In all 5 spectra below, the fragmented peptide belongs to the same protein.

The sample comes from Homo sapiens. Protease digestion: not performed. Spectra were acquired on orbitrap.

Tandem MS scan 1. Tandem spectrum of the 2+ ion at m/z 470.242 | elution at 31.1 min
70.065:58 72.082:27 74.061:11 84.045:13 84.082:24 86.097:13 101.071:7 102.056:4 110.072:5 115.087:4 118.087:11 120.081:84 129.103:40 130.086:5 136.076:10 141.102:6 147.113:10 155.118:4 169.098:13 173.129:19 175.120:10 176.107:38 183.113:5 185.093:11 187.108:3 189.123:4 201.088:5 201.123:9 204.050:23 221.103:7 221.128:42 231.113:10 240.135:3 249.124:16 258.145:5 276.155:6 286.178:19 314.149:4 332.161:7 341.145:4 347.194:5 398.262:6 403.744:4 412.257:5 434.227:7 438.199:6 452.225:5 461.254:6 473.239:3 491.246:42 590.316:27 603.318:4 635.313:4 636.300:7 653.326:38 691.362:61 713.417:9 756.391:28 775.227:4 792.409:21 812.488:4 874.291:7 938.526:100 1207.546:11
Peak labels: 147.113 is y1 | 276.155 is y2 | 347.194 is y3 | 434.227 is y4 | 491.246 is y5 | 590.316 is y6 | 691.362 is y7 | 792.409 is y8 | 249.124 is b2 | 129.103 is y1-H2O | 130.086 is y1-NH3 | 258.145 is y2-H2O | 473.239 is y5-H2O | 231.113 is b2-H2O | 332.161 is b3-H2O | 221.128 is a2 | 72.082 is V immonium | 74.061 is T immonium | 84.045 is E-H2O immonium | 84.082 is K-NH3 immonium | 102.056 is E immonium | 120.081 is F immonium
Plausible peptides:
1) FTTVGSAEK | 99%

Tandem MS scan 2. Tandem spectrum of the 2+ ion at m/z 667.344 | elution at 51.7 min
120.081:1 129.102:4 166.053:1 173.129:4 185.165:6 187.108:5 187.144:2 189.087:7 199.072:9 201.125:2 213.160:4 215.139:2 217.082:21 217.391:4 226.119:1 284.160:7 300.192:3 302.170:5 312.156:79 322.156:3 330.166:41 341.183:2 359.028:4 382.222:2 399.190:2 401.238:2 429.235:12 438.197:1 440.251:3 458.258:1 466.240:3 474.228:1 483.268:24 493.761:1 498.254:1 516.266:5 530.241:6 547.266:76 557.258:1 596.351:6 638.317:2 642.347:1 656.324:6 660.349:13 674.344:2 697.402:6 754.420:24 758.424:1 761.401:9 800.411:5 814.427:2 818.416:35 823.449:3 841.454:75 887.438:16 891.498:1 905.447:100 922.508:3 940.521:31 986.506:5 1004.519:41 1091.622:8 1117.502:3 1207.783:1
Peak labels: 166.053 is y1 | 322.156 is y2 | 547.266 is y4 | 660.349 is y5 | 761.401 is y6 | 818.416 is y7 | 905.447 is y8 | 1004.519 is y9 | 217.082 is b2 | 330.166 is b3 | 429.235 is b4 | 516.266 is b5 | 483.268 is y4-CH4SO | 530.241 is y4-NH3 | 596.351 is y5-CH4SO | 697.402 is y6-CH4SO | 754.420 is y7-CH4SO | 800.411 is y7-H2O | 841.454 is y8-CH4SO | 887.438 is y8-H2O | 940.521 is y9-CH4SO | 986.506 is y9-H2O | 493.761 is y9-H2O++ | 199.072 is b2-H2O | 312.156 is b3-H2O | 498.254 is b5-H2O | 656.324 is b7-H2O | 189.087 is a2 | 302.170 is a3 | 401.238 is a4 | 185.165 is IV-CO internal | 187.108 is VS internal | 187.144 is TI-CO internal | 213.160 is IV internal | 215.139 is TI internal | 226.119 is PQ internal | 300.192 is IVS internal | 382.222 is PQR internal | 440.251 is TLPQ internal
Plausible peptides:
1) DTIVSGTLPQRM(+15.99) | 99%

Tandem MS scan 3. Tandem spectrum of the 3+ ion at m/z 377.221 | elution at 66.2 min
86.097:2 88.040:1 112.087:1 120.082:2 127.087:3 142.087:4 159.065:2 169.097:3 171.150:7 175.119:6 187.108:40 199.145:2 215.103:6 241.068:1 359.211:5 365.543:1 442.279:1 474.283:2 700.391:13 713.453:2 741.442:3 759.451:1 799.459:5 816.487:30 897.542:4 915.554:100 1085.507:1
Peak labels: 175.119 is y1 | 474.283 is y3 | 359.211 is y5++ | 816.487 is y6 | 915.554 is y7 | 215.103 is b2 | 700.391 is y5-NH3 | 799.459 is y6-NH3 | 897.542 is y7-H2O | 88.040 is a1 | 187.108 is a2 | 171.150 is VV-CO internal | 199.145 is VV internal | 442.279 is VVSR internal | 86.097 is L/I immonium | 112.087 is R-NH3 immonium
Plausible peptides:
1) DVVVSRWLR | 99%

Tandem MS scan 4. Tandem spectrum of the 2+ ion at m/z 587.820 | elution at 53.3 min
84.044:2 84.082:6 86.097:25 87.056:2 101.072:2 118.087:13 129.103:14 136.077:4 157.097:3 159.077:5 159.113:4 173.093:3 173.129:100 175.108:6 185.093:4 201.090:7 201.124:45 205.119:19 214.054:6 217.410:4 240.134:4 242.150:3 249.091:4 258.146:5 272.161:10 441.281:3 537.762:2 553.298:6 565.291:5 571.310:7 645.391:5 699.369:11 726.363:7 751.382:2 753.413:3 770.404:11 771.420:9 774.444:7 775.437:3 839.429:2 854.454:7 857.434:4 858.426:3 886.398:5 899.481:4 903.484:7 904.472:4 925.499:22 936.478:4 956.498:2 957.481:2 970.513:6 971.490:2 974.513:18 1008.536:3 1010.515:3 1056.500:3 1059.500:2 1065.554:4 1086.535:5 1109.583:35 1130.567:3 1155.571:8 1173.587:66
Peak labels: 118.087 is y1 | 205.119 is y2 | 645.391 is y6 | 774.444 is y7 | 903.484 is y8 | 974.513 is y9 | 201.124 is b2 | 272.161 is b3 | 771.420 is b7 | 899.481 is b8 | 970.513 is b9 | 258.146 is y3-H2O | 956.498 is y9-H2O | 957.481 is y9-NH3 | 753.413 is b7-H2O | 173.129 is a2 | 159.077 is AS internal | 242.150 is LQ internal | 441.281 is KLQA internal | 84.044 is E-H2O immonium | 84.082 is K-NH3 immonium | 86.097 is L/I immonium | 101.072 is Q immonium
Plausible peptides:
1) SLAEEKLQASV | 99%

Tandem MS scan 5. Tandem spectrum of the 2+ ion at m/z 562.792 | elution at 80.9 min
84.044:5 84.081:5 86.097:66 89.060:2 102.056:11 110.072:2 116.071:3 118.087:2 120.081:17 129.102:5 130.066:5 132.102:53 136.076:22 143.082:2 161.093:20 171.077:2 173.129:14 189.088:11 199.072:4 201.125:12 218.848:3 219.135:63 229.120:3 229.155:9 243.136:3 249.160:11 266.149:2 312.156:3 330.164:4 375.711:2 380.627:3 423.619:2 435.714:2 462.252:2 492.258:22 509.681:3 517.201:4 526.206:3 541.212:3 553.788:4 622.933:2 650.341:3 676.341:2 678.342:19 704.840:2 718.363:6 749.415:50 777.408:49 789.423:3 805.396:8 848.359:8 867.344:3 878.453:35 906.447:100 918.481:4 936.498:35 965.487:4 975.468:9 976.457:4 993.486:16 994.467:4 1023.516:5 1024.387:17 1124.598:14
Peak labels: 132.102 is y1 | 219.135 is y2 | 789.423 is y6 | 936.498 is y7 | 189.088 is b2 | 492.258 is b4 | 678.342 is b5 | 777.408 is b6 | 906.447 is b7 | 993.486 is b8 | 201.125 is y2-H2O | 330.164 is y3-H2O | 918.481 is y7-H2O | 171.077 is b2-H2O | 975.468 is b8-H2O | 976.457 is b8-NH3 | 161.093 is a2 | 650.341 is a5 | 749.415 is a6 | 878.453 is a7 | 965.487 is a8 | 553.788 is p-H2O++ | 229.120 is VE internal | 84.044 is E-H2O immonium | 86.097 is L/I immonium | 102.056 is E immonium | 120.081 is F immonium
Plausible peptides:
1) TSFRWVESL | 99%

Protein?
Fatty acid synthase (FASN, P49327).